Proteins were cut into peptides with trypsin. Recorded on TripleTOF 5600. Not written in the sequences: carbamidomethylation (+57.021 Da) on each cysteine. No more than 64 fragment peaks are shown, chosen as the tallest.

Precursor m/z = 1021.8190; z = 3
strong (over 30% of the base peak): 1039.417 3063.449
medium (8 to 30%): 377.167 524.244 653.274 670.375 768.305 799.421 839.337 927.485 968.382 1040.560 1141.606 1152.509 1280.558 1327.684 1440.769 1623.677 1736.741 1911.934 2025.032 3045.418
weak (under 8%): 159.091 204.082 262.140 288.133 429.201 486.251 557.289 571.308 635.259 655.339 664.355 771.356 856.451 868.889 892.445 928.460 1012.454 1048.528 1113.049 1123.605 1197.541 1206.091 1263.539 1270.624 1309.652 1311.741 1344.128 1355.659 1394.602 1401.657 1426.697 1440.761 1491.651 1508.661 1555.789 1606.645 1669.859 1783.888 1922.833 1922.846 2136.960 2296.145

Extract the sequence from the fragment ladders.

With m/z 1021.8190 and charge 3+, the precursor has a neutral mass of 3062.435 Da.

y series from the C-terminal end, starting value H2O + H+ (19.018):
y2 262.140: +243.122 = possibly D + K, or R + S
y3 377.167: +115.027 = D
y4 524.244: +147.077 = F
y5 653.274: +129.030 = E
y6 768.305: +115.031 = D
y7 839.337: +71.032 = A
y8 968.382: +129.045 = E
y9 1039.417: +71.035 = A
y10 1152.509: +113.092 = L/I
y11 1280.558: +128.049 = Q
y12 1394.602: +114.044 = N
y13 1508.661: +114.059 = N
y14 1623.677: +115.016 = D
y16 1922.846: +299.169 = possibly L/I + W
y18 2136.960: +214.114 = possibly D + V, or L/I + T
The whole peptide (MH+) lies 926.48 above the last y ion, matching residues not identified by this step

From a start of one proton (1.007), the b ions read from the N-terminal end:
b 486.251: +485.244 = residues not identified by this step
b 557.289: +71.038 = A
b 670.375: +113.086 = L/I
b 799.421: +129.046 = E
b 856.451: +57.030 = G
b 927.485: +71.034 = A
b 1040.560: +113.075 = L/I
b 1141.606: +101.046 = T
b 1327.684: +186.078 = W
b 1440.769: +113.085 = L/I
b 1555.789: +115.020 = D
b 1783.888: +228.099 = possibly D + L/I, or E + V, or M + P, or N + N
b 1911.934: +128.046 = Q
b 2025.032: +113.098 = L/I
b 2296.145: +271.113 = possibly D + R

What the steps support is [485.244]ALEGALTWLDNNQLAEADEFD[243.122]; they leave the rest open. Any L could be I.

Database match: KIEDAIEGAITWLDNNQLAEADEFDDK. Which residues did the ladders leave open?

485.244 Da is KIED, whose residues add up to 485.249.
243.122 Da is DK, whose residues add up to 243.122.
The whole peptide comes to 3062.436 Da, against 3062.435 measured.

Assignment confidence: almost certain, 99%
Assignments: 159.091 W immonium | 262.140 y2 | 288.133 internal TW | 377.167 y3 | 429.201 internal IEDA | 486.251 b4 | 524.244 y4 | 557.289 b5 | 571.308 b11^2+ | 635.259 y5-H2O | 653.274 y5 | 655.339 b12-H2O^2+ | 664.355 b12^2+ | 670.375 b6 | 768.305 y6 | 799.421 b7 | 839.337 y7 | 856.451 b8 | 868.889 y15^2+ | 892.445 b16^2+ | 927.485 b9 | 968.382 y8 | 1012.454 y17^2+ | 1039.417 y9 | 1040.560 b10 | 1048.528 b19^2+ | 1113.049 b20^2+ | 1123.605 b11-H2O | 1141.606 b11 | 1152.509 y10 | 1197.541 y21^2+ | 1206.091 b22^2+ | 1263.539 y11-NH3 | 1270.624 b23^2+ | 1280.558 y11 | 1327.684 b12 | 1344.128 b24^2+ | 1394.602 y12 | 1401.657 b25^2+ | 1440.769 b13 | 1491.651 y13-NH3 | 1508.661 y13 | 1555.789 b14 | 1606.645 y14-NH3 | 1623.677 y14 | 1669.859 b15 | 1736.741 y15 | 1783.888 b16 | 1911.934 b17 | 1922.846 y16 | 2025.032 b18 | 2136.960 y18 | 2296.145 b21 | 3063.449 parent